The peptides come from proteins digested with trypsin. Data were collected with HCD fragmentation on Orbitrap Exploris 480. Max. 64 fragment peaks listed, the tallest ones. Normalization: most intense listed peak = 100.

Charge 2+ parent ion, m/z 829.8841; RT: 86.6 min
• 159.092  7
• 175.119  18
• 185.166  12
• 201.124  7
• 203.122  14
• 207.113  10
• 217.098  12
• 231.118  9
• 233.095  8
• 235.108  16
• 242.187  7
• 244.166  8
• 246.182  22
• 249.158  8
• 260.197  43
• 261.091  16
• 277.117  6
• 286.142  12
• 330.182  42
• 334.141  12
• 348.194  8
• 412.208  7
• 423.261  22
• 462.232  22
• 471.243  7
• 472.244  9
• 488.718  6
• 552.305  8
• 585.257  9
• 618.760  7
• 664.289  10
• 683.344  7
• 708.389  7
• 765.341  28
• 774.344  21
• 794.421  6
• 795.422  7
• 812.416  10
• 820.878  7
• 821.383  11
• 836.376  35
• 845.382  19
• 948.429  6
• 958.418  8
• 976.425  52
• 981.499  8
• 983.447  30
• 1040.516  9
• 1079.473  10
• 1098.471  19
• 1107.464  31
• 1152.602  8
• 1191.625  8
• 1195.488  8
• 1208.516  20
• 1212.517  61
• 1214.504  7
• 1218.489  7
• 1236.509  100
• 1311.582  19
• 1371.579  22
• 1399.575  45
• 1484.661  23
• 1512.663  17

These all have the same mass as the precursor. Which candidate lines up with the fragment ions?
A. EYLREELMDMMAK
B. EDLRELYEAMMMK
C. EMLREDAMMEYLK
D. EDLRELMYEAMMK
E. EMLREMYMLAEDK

C
Matched b and y ions: 1 for A, 1 for B, 14 for C, 1 for D and 2 for E.

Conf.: almost certain, 99%
Matched peaks:
mz,ion
1236.509,b(10)
976.425,b(8)
1399.575,b(11)
260.197,y(2)
1107.464,b(9)
1484.661,a(12)
1371.579,a(11)
423.261,y(3)
774.344,b(6)
1208.516,a(10)
845.382,b(7)
1512.663,b(12)
261.091,b(2)
821.383,precursor-H2O(2+) isotope
1079.473,a(9)
958.418,b(8)-H2O
233.095,a(2)
552.305,y(4)
618.760,b(10)(2+)
242.187,y(2)-H2O
683.344,y(5)
820.878,precursor-H2O(2+)
1218.489,b(10)-H2O
488.718,b(8)(2+)
948.429,a(8)